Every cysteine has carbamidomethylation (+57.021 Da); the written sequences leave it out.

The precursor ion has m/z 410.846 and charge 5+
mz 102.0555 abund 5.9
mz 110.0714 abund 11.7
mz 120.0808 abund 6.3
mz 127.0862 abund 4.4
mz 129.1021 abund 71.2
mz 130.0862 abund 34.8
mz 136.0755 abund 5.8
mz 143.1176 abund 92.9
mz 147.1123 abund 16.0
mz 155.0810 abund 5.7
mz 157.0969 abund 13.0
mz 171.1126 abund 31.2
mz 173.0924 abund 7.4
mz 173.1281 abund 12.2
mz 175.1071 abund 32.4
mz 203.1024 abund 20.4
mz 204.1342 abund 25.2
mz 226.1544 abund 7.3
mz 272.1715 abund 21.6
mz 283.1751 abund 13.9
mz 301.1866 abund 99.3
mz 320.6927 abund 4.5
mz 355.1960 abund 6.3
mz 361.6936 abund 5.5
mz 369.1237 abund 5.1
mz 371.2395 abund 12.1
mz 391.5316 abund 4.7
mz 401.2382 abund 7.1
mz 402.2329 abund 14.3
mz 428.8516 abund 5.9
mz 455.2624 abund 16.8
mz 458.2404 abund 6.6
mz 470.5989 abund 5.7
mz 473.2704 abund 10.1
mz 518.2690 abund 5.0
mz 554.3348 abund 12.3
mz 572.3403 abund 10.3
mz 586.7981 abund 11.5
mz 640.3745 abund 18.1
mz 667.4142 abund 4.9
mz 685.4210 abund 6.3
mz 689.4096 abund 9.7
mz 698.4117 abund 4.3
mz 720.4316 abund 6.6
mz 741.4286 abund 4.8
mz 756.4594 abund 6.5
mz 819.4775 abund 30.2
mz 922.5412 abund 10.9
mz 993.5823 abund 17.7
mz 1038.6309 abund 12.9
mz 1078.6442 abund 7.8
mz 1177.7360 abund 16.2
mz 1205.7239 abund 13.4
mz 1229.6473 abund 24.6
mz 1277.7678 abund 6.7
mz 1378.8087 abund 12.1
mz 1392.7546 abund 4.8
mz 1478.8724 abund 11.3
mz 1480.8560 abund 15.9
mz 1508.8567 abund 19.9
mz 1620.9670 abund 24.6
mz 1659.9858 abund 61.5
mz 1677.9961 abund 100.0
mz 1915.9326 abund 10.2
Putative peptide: AVTTPGKKGATPGKALVATPGK [99%]
Monoisotopic mass: 2049.1946 Da | Explained intensity: 67% | Bonds covered: 12 of 21 | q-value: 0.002 | Source protein: Nucleolin (NCL, P19338) | Residues: 103-124 | Species: Homo sapiens | Measured neutral mass: 2049.194 Da | Residues the ladder does not order: A1-V2, P5-K7, K8-T11, P12-K14
Annotation:
mz 102.0555 abund 5.9 = ?
mz 110.0714 abund 11.7 = ?
mz 120.0808 abund 6.3 = ?
mz 127.0862 abund 4.4 = int PG-CO
mz 129.1021 abund 71.2 = y1-H2O
mz 130.0862 abund 34.8 = y1-NH3
mz 136.0755 abund 5.8 = ?
mz 143.1176 abund 92.9 = a2
mz 147.1123 abund 16.0 = y1
mz 155.0810 abund 5.7 = int PG
mz 157.0969 abund 13.0 = ?
mz 171.1126 abund 31.2 = b2
mz 173.0924 abund 7.4 = int AT
mz 173.1281 abund 12.2 = ?
mz 175.1071 abund 32.4 = int TT-CO
mz 203.1024 abund 20.4 = int TT
mz 204.1342 abund 25.2 = y2
mz 226.1544 abund 7.3 = ?
mz 272.1715 abund 21.6 = ?
mz 283.1751 abund 13.9 = y3-H2O
mz 301.1866 abund 99.3 = y3
mz 320.6927 abund 4.5 = ?
mz 355.1960 abund 6.3 = b4-H2O
mz 361.6936 abund 5.5 = ?
mz 369.1237 abund 5.1 = ?
mz 371.2395 abund 12.1 = int GKKG
mz 391.5316 abund 4.7 = ?
mz 401.2382 abund 7.1 = ?
mz 402.2329 abund 14.3 = y4
mz 428.8516 abund 5.9 = ?
mz 455.2624 abund 16.8 = y5-H2O
mz 458.2404 abund 6.6 = ?
mz 470.5989 abund 5.7 = ?
mz 473.2704 abund 10.1 = y5
mz 518.2690 abund 5.0 = ?
mz 554.3348 abund 12.3 = y6-H2O
mz 572.3403 abund 10.3 = y6
mz 586.7981 abund 11.5 = ?
mz 640.3745 abund 18.1 = ?
mz 667.4142 abund 4.9 = y7-H2O
mz 685.4210 abund 6.3 = y7
mz 689.4096 abund 9.7 = y15-H2O^2
mz 698.4117 abund 4.3 = y15^2
mz 720.4316 abund 6.6 = ?
mz 741.4286 abund 4.8 = ?
mz 756.4594 abund 6.5 = y8
mz 819.4775 abund 30.2 = ?
mz 922.5412 abund 10.9 = ?
mz 993.5823 abund 17.7 = ?
mz 1038.6309 abund 12.9 = y11
mz 1078.6442 abund 7.8 = ?
mz 1177.7360 abund 16.2 = ?
mz 1205.7239 abund 13.4 = ?
mz 1229.6473 abund 24.6 = ?
mz 1277.7678 abund 6.7 = ?
mz 1378.8087 abund 12.1 = y15-NH3
mz 1392.7546 abund 4.8 = ?
mz 1478.8724 abund 11.3 = b16
mz 1480.8560 abund 15.9 = ?
mz 1508.8567 abund 19.9 = ?
mz 1620.9670 abund 24.6 = ?
mz 1659.9858 abund 61.5 = y18-H2O
mz 1677.9961 abund 100.0 = y18
mz 1915.9326 abund 10.2 = ?

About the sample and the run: Species listed for the study: Homo sapiens and Mus musculus. The analysis was done without digesting the sample with a protease. MS/MS acquired on Q Exactive.